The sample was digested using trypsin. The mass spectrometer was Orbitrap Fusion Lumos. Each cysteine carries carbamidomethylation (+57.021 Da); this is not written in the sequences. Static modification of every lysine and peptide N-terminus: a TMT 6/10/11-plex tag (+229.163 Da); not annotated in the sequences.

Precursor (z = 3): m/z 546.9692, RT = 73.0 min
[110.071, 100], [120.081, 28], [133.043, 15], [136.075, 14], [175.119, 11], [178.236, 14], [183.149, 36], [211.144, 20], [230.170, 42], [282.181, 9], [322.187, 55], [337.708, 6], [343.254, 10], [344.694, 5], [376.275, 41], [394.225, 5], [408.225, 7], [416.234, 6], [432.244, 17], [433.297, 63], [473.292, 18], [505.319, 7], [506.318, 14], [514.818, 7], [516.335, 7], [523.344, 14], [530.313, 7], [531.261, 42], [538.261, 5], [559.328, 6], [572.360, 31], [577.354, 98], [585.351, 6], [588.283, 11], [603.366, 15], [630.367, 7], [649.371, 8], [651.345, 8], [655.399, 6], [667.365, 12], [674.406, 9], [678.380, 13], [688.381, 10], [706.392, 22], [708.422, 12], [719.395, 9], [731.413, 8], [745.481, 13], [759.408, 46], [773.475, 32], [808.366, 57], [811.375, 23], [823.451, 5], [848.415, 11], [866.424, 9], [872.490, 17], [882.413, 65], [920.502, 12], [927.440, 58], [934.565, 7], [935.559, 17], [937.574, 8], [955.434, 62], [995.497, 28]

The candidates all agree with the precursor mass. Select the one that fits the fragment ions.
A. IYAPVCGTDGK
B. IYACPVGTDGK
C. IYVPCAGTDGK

IYAPVCGTDGK (A). Matched b and y ion counts: 10 for A, 7 for B and 6 for C.

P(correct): 99%
Identified fragments:
m/z 133.043: immonium C(cam)
m/z 136.075: immonium Y
m/z 230.170: cleaved tag
m/z 343.254: b1
m/z 344.694: y5-H2O(2+)
m/z 376.275: y1
m/z 433.297: y2
m/z 506.318: b2
m/z 530.313: y3-H2O
m/z 577.354: b3
m/z 649.371: y4
m/z 674.406: b4
m/z 688.381: y5-H2O
m/z 706.392: y5
m/z 745.481: a5
m/z 773.475: b5
m/z 848.415: y6-H2O
m/z 866.424: y6